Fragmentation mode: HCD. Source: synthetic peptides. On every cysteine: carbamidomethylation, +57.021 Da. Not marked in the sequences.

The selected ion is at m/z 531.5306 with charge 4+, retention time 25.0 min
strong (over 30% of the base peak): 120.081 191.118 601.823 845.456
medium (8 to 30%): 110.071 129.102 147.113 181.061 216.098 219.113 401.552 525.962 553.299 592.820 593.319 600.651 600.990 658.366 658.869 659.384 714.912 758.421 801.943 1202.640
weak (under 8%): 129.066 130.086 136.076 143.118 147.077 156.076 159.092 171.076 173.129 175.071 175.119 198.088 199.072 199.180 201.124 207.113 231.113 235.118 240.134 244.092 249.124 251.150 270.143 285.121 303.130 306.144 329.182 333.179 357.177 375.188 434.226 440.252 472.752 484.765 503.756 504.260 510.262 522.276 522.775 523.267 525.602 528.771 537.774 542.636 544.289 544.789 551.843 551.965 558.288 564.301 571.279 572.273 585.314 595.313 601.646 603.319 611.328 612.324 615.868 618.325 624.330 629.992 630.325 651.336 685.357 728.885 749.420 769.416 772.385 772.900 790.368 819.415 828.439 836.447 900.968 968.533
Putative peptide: AFSQSSSLIPHQRIHTGEK
Reliability: confident
Alternatives: none in contention
Formula: C92H147N29O29; Monoisotopic mass: 2122.0919 Da; Precursor error: +0.6 ppm; Cleavages seen: 13 of 18; Precursor neutral mass: 2122.093 Da
Peaks accounted for: {"y10²⁺": 601.823, "imm. F": 120.081, "a2": 191.118, "b15²⁺": 845.456, "y1-H2O": 129.102, "internal SQ": 216.098, "b2": 219.113, "y13²⁺": 758.421, "y14²⁺": 801.943, "y11²⁺+i": 658.869, "y10-NH3²⁺": 593.319, "y10": 1202.640, "y11²⁺": 658.366, "y1": 147.113, "y9²⁺": 553.299, "y10-H2O²⁺": 592.820, "imm. H": 110.071, "y10³⁺": 401.552, "y12²⁺": 714.912, "y4": 434.226, "y1-NH3": 130.086, "y3": 333.179, "internal SL": 201.124, "internal SSSL": 375.188, "internal SQS": 303.130, "y16-NH3²⁺": 900.968, "b15-H2O²⁺": 836.447, "y8": 968.533, "y5": 571.279, "internal PH": 235.118, "internal SL-CO": 173.129, "b8-H2O": 790.368, "y8²⁺": 484.765, "internal SQS-H2O": 285.121, "internal SS-CO": 147.077, "y13-H2O²⁺": 749.420, "internal IH": 251.150, "y9-NH3²⁺": 544.789, "b3": 306.144, "internal SQ-H2O": 198.088, "y9-H2O²⁺": 544.289, "internal SS": 175.071}